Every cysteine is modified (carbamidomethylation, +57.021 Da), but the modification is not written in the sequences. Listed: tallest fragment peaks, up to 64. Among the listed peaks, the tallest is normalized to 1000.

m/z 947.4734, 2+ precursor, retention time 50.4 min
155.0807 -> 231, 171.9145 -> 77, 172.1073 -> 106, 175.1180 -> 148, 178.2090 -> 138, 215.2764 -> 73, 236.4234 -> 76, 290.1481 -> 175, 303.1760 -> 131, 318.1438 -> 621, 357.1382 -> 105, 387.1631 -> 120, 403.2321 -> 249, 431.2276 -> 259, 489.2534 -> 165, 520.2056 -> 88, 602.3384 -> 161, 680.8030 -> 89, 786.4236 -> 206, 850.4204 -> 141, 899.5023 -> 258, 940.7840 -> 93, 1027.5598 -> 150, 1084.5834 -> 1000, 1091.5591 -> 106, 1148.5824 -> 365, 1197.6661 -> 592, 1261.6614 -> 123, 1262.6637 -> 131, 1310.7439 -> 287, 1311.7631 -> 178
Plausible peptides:
- DSPGYLLGQLTM[+15.9949]LWQR (prob. 0.99)
Modifications: oxidation on M12
Calculated mass: 1892.9455 Da
Precursor error: -7.0 ppm
Share of listed intensity explained: 76%
Cleavages seen: 10 of 15
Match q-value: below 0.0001
Measured neutral mass: 1892.932 Da
Labelled peaks:
- 175.1180: y1+
- 303.1760: y2+
- 318.1438: internal PGY
- 357.1382: b4+
- 431.2276: internal PGYL
- 489.2534: y3+
- 520.2056: b5+
- 602.3384: y4+
- 786.4236: y6-CH4SO+
- 850.4204: y6+
- 899.5023: y7-CH4SO+
- 1027.5598: y8-CH4SO+
- 1084.5834: y9-CH4SO+
- 1091.5591: y8+
- 1148.5824: y9+
- 1197.6661: y10-CH4SO+
- 1261.6614: y10+
- 1262.6637: y10+ 13C
- 1310.7439: y11-CH4SO+

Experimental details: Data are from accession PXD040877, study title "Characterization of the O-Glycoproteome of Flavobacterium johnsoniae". Taxonomy: Flavobacterium johnsoniae UW101. Sample details: strain: UW101; material: soluble fraction; extract: SDS-PAGE gel bands, trypsin digest. The proteins were cleaved with trypsin. Measured on Orbitrap Fusion Lumos.